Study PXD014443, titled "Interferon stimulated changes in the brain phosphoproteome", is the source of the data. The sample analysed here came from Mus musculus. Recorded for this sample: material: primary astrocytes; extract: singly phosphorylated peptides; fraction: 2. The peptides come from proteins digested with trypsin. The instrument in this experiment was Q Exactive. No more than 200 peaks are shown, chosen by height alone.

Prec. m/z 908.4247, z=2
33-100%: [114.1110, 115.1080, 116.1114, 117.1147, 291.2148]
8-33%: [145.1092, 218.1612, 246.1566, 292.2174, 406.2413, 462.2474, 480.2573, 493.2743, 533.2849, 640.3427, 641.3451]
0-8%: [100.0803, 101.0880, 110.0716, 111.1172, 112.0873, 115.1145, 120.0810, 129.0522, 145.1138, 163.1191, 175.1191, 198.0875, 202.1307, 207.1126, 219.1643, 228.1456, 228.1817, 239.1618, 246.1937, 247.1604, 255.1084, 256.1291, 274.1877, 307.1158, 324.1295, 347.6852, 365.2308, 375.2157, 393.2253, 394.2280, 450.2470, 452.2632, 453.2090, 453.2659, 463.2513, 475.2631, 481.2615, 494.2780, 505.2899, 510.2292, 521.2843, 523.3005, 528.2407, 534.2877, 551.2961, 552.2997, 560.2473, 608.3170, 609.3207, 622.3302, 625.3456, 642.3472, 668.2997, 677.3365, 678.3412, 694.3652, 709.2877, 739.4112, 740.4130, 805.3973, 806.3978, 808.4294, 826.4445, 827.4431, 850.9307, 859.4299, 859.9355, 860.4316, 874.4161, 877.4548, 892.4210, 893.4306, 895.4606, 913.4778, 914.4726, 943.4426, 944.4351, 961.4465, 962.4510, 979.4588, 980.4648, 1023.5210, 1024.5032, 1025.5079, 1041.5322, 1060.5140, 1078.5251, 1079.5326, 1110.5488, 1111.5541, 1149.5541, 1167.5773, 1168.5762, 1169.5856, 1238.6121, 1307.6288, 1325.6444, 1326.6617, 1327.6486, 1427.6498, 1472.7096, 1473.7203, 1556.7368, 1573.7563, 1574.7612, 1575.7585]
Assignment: [+144.1021]-TFSAGS[+79.9663]QSSVFSDK[+144.1021]
Chance of being right: 0.99
Alternatives: none in contention
Calculated monoisotopic mass: 1814.8331 Da | Intensity explained: 89% | Cleavages seen: 13 of 13 | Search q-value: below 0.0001 | Protein's organism: Mus musculus | Neutral mass: 1814.835 Da | Stretches of unproven order: none
Interpreted peaks: 291.2148 -> y1; 406.2413 -> y2; 493.2743 -> y3; 640.3427 -> y4; 739.4112 -> y5; 826.4445 -> y6; 913.4778 -> y7; 1041.5322 -> y8; 246.1566 -> b1; 393.2253 -> b2; 480.2573 -> b3; 551.2961 -> b4; 608.3170 -> b5; 274.1877 -> y1-NH3; 475.2631 -> y3-H2O; 622.3302 -> y4-H2O; 808.4294 -> y6-H2O; 895.4606 -> y7-H2O; 1023.5210 -> y8-H2O; 1024.5032 -> y8-NH3; 1110.5488 -> y9-H3PO4; 1167.5773 -> y10-H3PO4; 1238.6121 -> y11-H3PO4; 1325.6444 -> y12-H3PO4; 1472.7096 -> y13-H3PO4; 375.2157 -> b2-H2O; 462.2474 -> b3-H2O; 533.2849 -> b4-H2O; 677.3365 -> b6-H3PO4; 805.3973 -> b7-H3PO4; 892.4210 -> b8-H3PO4; 979.4588 -> b9-H3PO4; 1078.5251 -> b10-H3PO4; 1427.6498 -> b13-H3PO4; 218.1612 -> a1; 365.2308 -> a2; 452.2632 -> a3; 523.3005 -> a4; 859.4299 -> prec-H3PO4++; 120.0810 -> imm. F; 145.1092 -> tag ion; 114.1110 -> tag reporter; 115.1080 -> tag reporter; 115.1145 -> tag reporter; 116.1114 -> tag reporter; 117.1147 -> tag reporter; 219.1643 -> a1 isotope; 247.1604 -> b1 isotope; 292.2174 -> y1 isotope; 394.2280 -> b2 isotope; 453.2659 -> a3 isotope; 463.2513 -> b3-H2O isotope; 481.2615 -> b3 isotope; 494.2780 -> y3 isotope; 534.2877 -> b4-H2O isotope; 552.2997 -> b4 isotope; 609.3207 -> b5 isotope; 641.3451 -> y4 isotope; 642.3472 -> y4 2nd isotope; 678.3412 -> b6-H3PO4 isotope; 740.4130 -> y5 isotope; 806.3978 -> b7-H3PO4 isotope; 827.4431 -> y6 isotope; 859.9355 -> prec-H3PO4++ isotope; 860.4316 -> prec-H3PO4++ 2nd isotope; 893.4306 -> b8-H3PO4 isotope; 980.4648 -> b9-H3PO4 isotope; 1025.5079 -> y8-NH3 isotope; 1079.5326 -> b10-H3PO4 isotope; 1111.5541 -> y9-H3PO4 isotope; 1168.5762 -> y10-H3PO4 isotope; 1169.5856 -> y10-H3PO4 2nd isotope